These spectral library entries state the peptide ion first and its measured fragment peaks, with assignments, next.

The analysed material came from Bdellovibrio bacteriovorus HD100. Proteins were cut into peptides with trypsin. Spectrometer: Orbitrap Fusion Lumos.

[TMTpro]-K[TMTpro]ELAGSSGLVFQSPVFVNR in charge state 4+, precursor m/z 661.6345
120.080 199 immonium F
216.097 16 int QS
219.148 19 int VF-CO
226.822 118
230.170 13
247.144 18 int VF
259.107 18
272.134 20 y2-NH3
276.134 64 int FQ
289.161 26 y2
305.213 13 tag ion
344.196 37 int PVF
350.899 14
363.165 19 int FQS
366.212 72 y6(2+)
369.906 19
388.229 40 y3
415.921 44
418.296 15
433.784 41 b2(2+)
434.926 17
440.931 44
451.320 30
464.752 21 y8-H2O(2+)
490.324 95 b3(2+)
525.844 93 b4(2+)
535.297 122 y4
554.354 106 b5(2+)
583.876 18
588.865 30 b6-H2O(2+)
597.869 78 b6(2+)
634.365 68 y5
641.387 119 b7(2+)
644.350 50
669.396 64
669.896 999 b8(2+)
712.440 214
726.438 770 b9(2+)
731.418 387 y6
775.972 304 b10(2+)
800.434 13 y7-H2O
818.449 262 y7
835.512 15
849.508 38 b11(2+)
880.475 13 y17-H2O(2+)
892.513 14
911.484 21
914.012 23
915.505 24
928.503 36 y8-H2O
929.487 59 y8-NH3
946.509 122 y8
1058.541 19
1075.575 18 y9-H2O
1076.562 25
1093.575 120 y9
1162.650 12
1177.654 12
1184.653 12
1193.645 21
1290.739 19
1296.755 23
1338.783 13 b8
1389.796 18
How sure: confident

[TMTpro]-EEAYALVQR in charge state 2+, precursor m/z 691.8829
226.821 145
228.133 25
230.170 71
233.179 23
268.140 31
269.124 38
286.150 81 y2-NH3
303.176 49 y2
305.214 49 tag ion
323.225 50
348.190 13 int YAL
364.148 13 int EAY
368.192 15
385.218 45 y3-NH3
399.204 61
402.244 40 y3
406.261 18 a1
418.297 20
434.257 110 b1
434.721 45
451.320 45
477.123 14
479.220 14
515.327 48 y4
525.957 13
535.305 15 a2
548.272 24
563.298 80 b2
566.341 15
569.845 20
586.364 61 y5
598.388 25
634.336 152 b3
663.770 14
682.876 47 p-H2O(2+)
699.434 24
713.325 16
745.508 25
749.428 41 y6
769.404 34 a4
797.398 171 b4
820.381 22
820.466 214 y7
840.436 24 a5
868.434 370 b5
931.500 18 y8-H2O
949.507 177 y8
953.530 14 a6
956.553 20
957.055 27
958.546 15
960.061 20
981.521 200 b6
1078.554 53
1080.581 69 b7
1135.576 25
1150.584 53
1153.590 100
1204.601 125
1210.614 184
1221.620 679
1226.637 282
1227.641 866
1228.639 999
How sure: confident